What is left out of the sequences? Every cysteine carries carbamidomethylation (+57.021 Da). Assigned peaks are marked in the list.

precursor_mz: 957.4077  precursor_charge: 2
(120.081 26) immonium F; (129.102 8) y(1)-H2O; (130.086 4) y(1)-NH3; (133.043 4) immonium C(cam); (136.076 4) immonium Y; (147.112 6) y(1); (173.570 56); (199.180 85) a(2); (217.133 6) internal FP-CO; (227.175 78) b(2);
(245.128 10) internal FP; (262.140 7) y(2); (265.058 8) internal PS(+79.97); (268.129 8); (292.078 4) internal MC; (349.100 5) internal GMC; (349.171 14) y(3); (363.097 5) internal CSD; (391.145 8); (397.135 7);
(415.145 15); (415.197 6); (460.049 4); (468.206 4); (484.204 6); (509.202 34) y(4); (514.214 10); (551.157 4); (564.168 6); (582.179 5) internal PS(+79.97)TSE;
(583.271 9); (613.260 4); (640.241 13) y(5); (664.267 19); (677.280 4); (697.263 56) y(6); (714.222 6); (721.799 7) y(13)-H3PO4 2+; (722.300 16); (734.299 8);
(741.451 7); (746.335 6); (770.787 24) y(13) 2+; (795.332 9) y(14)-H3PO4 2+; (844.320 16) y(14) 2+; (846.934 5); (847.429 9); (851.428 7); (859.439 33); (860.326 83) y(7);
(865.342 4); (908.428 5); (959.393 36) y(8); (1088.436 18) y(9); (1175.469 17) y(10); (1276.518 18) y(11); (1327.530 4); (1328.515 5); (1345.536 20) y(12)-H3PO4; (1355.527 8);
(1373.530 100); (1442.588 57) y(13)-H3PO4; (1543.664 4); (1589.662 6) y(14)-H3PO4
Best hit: IIFPS(+79.97)TSEVYGMCSDK
Est. probability: 0.99
Calculated monoisotopic mass: 1912.7988 Da | Backbone bonds with an ion: 13 of 15

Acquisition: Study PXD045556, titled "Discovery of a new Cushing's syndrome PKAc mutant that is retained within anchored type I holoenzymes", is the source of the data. The study covers Escherichia coli and Homo sapiens. Sample conditions: material: purified recombinant PKA catalytic subunit; genotype: PKAc W196G; method: nano-LC C18, Orbitrap Fusion, HCD DDA.